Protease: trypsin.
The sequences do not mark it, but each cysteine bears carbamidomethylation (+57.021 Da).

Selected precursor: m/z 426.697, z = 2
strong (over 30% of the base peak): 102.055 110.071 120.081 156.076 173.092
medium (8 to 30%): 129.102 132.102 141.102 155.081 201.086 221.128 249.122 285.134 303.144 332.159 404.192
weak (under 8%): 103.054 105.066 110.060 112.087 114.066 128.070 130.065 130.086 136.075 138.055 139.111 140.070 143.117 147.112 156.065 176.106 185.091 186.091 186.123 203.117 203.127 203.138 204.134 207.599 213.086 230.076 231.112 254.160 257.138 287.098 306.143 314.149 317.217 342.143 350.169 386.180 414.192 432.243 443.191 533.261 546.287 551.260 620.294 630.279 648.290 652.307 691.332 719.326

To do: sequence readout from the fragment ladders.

The 2+ precursor ion, m/z 426.697, has neutral mass 851.379 Da.

Reading the y ions from the C-terminus, with water plus a proton (19.018) as the start:
y1 156.076: +137.058 = H
y2 303.144: +147.068 = F
y3 404.192: +101.048 = T
y4 551.260: +147.068 = F
y5 652.307: +101.047 = T
End of the y ladder to MH+: 200.08 = maybe A + E; order not shown

These steps get as far as [200.08]TFTFH, leaving the gaps open.

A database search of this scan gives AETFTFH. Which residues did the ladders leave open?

Gap 200.08 -> AE (200.080)
The peptide's calculated mass is 851.381 Da.

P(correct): 98%
Ions assigned: 156.076: y1; 303.144: y2; 404.192: y3; 551.260: y4; 652.307: y5; 201.086: b2; 285.134: y2-H2O; 386.180: y3-H2O; 173.092: a2; 221.128: TF-CO internal; 231.112: TF-H2O internal; 249.122: TF internal; 332.159: TFT-H2O internal; 350.169: TFT internal; 102.055: imm(E); 110.071: imm(H); 120.081: imm(F)